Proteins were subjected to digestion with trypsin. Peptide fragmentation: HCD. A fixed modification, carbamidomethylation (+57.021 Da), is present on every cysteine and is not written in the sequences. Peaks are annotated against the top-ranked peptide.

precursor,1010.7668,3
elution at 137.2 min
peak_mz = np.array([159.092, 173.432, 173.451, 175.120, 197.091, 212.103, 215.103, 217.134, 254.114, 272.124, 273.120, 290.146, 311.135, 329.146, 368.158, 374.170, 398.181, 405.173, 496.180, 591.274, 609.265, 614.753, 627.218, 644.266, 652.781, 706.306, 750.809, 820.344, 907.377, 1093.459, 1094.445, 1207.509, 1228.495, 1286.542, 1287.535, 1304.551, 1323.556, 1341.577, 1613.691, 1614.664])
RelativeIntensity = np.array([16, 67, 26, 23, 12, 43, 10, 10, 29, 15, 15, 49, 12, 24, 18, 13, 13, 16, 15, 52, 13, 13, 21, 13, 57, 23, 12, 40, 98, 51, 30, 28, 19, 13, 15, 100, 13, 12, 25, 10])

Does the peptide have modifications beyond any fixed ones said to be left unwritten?
Yes, it has acetylation on the N-terminus.

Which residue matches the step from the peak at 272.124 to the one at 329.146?
For a gap of 57.022, the match is glycine (G), with residue mass 57.021.

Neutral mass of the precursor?
Multiplying (m/z − 1.00728) by 3 gives a neutral mass of 3029.279 Da.

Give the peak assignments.
1304.551 [y(11)], 907.377 [y(8)], 652.781 [y(11)^2+], 591.274 [y(5)], 1093.459 [y(9)], 290.146 [y(2)], 212.103 [int(PN)], 820.344 [y(7)], 254.114 [b(3)-H2O], 1207.509 [y(10)], 329.146 [b(4)], 706.306 [y(6)], 175.120 [y(1)], 368.158 [b(5)-H2O], 405.173 [y(3)], 159.092 [immonium W], 496.180 [int(HDQD)], 1287.535 [y(11)-NH3], 273.120 [y(2)-NH3], 272.124 [b(3)], 374.170 [int(PFE)], 1286.542 [y(11)-H2O], 644.266 [y(11)-NH3^2+], 398.181 [int(PNW)], 197.091 [b(2)-H2O], 311.135 [b(4)-H2O], 215.103 [b(2)]

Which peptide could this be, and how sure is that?
(ac)-ATGGGPFEEVMHDQDLPNWSNDSVDDR
Certainty: near certain